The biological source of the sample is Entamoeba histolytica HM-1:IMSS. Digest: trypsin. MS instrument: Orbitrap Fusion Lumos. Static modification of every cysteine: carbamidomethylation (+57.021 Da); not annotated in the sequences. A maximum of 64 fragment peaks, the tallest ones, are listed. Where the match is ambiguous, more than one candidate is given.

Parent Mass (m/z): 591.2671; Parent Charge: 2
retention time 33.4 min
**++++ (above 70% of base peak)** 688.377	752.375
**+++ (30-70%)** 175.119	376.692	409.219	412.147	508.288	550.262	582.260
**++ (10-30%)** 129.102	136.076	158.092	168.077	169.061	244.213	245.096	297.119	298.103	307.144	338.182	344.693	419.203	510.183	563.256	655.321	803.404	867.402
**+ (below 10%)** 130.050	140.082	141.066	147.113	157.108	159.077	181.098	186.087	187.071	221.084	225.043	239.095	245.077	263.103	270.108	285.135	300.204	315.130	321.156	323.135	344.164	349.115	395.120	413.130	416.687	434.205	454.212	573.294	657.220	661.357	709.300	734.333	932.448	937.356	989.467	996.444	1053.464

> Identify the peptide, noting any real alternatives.
QGEDPM(ox)VAYR, confident

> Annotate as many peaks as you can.
136.076 -> imm. Y, 157.108 -> y1-H2O, 158.092 -> a2, 159.077 -> GE-CO internal, 168.077 -> b2-H2O, 169.061 -> b2-NH3, 175.119 -> y1, 186.087 -> b2, 187.071 -> GE internal, 245.077 -> ED internal, 245.096 -> PM(ox) internal, 297.119 -> b3-H2O, 298.103 -> b3-NH3, 315.130 -> b3, 321.156 -> y2-NH3, 338.182 -> y2, 344.164 -> PM(ox)V internal, 344.693 -> y6-CH4SO²⁺, 376.692 -> y6²⁺, 409.219 -> y3, 412.147 -> b4-H2O, 413.130 -> b4-NH3, 434.205 -> y7²⁺, 508.288 -> y4, 510.183 -> b5-NH3, 582.260 -> p-H2O²⁺, 655.321 -> y5, 657.220 -> b6-NH3, 688.377 -> y6-CH4SO, 752.375 -> y6, 803.404 -> y7-CH4SO, 867.402 -> y7, 932.448 -> y8-CH4SO, 989.467 -> y9-CH4SO, 996.444 -> y8, 1053.464 -> y9

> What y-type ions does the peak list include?
y1, y2, y3, y4, y5, y6, y7, y8 and y9.

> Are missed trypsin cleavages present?
No missed sites.

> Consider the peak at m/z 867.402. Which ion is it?
The peak at m/z 867.402 is the ion y7, which here means the last 7 residues (DPMVAYR), charge 1+.

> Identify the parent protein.
Uncharacterized protein (EHI_039330, C4M8C5), residues 495 to 504.